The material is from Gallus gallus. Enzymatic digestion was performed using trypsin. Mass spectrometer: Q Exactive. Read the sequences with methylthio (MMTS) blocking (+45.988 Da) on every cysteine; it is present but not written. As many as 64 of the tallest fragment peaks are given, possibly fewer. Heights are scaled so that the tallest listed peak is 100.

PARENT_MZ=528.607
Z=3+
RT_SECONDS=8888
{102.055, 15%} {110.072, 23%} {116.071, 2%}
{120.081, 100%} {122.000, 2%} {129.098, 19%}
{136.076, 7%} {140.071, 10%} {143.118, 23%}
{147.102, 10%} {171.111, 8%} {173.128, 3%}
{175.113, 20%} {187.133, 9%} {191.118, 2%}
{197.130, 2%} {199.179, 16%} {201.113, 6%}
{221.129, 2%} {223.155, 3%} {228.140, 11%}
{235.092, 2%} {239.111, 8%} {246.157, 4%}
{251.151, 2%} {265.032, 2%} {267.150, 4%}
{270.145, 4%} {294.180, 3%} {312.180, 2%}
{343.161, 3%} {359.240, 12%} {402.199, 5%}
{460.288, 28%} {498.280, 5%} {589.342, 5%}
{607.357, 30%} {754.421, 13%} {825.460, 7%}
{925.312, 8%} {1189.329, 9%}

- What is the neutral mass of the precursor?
  1582.799 Da = 3 × (m/z − 1.00728).

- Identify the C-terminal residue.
  Arginine, R.

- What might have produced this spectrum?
  1. SSINVEEAFFTLAR [99%]

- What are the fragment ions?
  {"102.055": "imm E", "120.081": "imm F", "246.157": "y2", "270.145": "b3-H2O", "343.161": "internal NVE", "359.240": "y3", "402.199": "b4", "460.288": "y4", "589.342": "y5-H2O", "607.357": "y5", "754.421": "y6", "825.460": "y7"}

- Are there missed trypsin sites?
  It has none.

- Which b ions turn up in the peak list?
  b4.